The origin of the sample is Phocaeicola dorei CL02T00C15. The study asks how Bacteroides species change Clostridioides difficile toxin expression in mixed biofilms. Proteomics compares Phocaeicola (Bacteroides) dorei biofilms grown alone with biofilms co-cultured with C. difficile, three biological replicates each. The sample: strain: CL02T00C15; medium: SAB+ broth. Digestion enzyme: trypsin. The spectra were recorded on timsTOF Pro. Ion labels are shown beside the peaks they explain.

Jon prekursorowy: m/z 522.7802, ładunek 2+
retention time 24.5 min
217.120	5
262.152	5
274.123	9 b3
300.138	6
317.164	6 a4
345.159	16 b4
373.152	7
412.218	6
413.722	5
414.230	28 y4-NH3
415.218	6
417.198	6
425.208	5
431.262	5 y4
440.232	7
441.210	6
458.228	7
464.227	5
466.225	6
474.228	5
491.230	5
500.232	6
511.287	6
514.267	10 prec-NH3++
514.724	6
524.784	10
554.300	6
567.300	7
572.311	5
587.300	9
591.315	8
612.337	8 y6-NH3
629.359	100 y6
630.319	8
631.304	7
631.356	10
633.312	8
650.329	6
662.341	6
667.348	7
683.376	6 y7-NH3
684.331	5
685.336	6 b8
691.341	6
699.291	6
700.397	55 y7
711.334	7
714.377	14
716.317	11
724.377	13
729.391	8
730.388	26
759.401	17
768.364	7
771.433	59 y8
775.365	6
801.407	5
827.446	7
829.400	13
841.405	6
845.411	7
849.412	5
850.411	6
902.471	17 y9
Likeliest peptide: AAMAAPTAVNK (0.99)
Modified residues: none
Formula: C44H77N13O14S
Monoisotopic mass: 1043.5434 Da
Precursor error: +2.4 ppm
Explained intensity: 46%
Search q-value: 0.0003
Precursor neutral mass: 1043.546 Da